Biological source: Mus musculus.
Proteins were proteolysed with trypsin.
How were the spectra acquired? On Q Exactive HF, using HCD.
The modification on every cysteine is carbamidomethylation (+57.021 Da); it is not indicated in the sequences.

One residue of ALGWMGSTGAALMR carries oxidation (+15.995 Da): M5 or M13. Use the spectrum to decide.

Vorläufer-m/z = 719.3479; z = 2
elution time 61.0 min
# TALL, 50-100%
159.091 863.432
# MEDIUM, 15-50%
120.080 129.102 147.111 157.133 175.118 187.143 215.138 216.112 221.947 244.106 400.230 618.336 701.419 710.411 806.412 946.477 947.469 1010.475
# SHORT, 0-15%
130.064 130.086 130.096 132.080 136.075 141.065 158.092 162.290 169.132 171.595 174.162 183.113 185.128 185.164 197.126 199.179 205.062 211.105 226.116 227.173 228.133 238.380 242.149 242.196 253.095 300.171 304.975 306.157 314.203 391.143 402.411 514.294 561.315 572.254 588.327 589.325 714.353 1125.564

The site is M5: ALGWM[Oxidation]GSTGAALMR. What is seen for y6+ at 618.336, y8+ at 806.412 and y9+ at 863.432 fits M5 and does not fit M13.

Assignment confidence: very high, 99%
Peak identities: a2+ 157.13; y1-NH3+ 158.09; Imm-W 159.09; y1+ 175.12; b2+ 185.13; internal-M[Oxidation]G 205.06; internal-GW-CO 216.11; b3+ 242.15; internal-GW 244.11; y2+ 306.16; internal-GWM[Oxidation] 391.14; y5+ 561.32; y6+ 618.34; y8+ 806.41; y9+ 863.43; y10-CH4SO+ 946.48; y10+ 1010.48